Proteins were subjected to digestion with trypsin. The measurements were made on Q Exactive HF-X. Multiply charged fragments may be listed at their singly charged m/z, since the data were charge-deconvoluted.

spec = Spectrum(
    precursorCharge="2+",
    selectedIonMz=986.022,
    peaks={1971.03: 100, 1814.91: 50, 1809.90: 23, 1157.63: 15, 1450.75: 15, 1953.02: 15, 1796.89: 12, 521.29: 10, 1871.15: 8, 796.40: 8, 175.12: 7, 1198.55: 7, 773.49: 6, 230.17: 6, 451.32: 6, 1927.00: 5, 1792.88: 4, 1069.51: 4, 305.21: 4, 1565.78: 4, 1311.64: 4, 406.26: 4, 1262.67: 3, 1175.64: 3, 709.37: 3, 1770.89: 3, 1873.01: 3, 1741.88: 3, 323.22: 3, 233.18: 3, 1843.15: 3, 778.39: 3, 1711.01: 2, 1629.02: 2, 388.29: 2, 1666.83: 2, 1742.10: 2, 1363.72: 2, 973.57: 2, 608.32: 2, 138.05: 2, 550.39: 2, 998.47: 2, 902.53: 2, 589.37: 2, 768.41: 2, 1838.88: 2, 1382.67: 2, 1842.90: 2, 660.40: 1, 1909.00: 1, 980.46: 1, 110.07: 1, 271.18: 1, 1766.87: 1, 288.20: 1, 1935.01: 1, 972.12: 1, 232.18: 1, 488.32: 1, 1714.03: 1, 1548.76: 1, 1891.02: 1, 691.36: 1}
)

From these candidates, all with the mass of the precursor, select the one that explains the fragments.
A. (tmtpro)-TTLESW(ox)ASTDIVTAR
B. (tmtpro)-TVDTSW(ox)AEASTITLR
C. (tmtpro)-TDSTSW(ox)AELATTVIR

Answer: C

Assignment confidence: 0.90
Assigned peaks: {"1971.03": "parent", "1157.63": "y10-H2O", "1450.75": "y13", "521.29": "b2", "796.40": "b5", "175.12": "y1", "1198.55": "b8", "773.49": "y7", "1069.51": "b7", "305.21": "cleaved tag", "1565.78": "y14", "1311.64": "b9", "406.26": "b1", "1262.67": "y11", "1175.64": "y10", "709.37": "b4", "778.39": "b5-H2O", "1363.72": "y12", "973.57": "y9", "608.32": "b3", "998.47": "b6", "902.53": "y8", "589.37": "y5", "768.41": "a5", "1382.67": "b10", "660.40": "y6", "980.46": "b6-H2O", "271.18": "y2-NH3", "288.20": "y2", "488.32": "y4", "1548.76": "y14-NH3", "691.36": "b4-H2O"}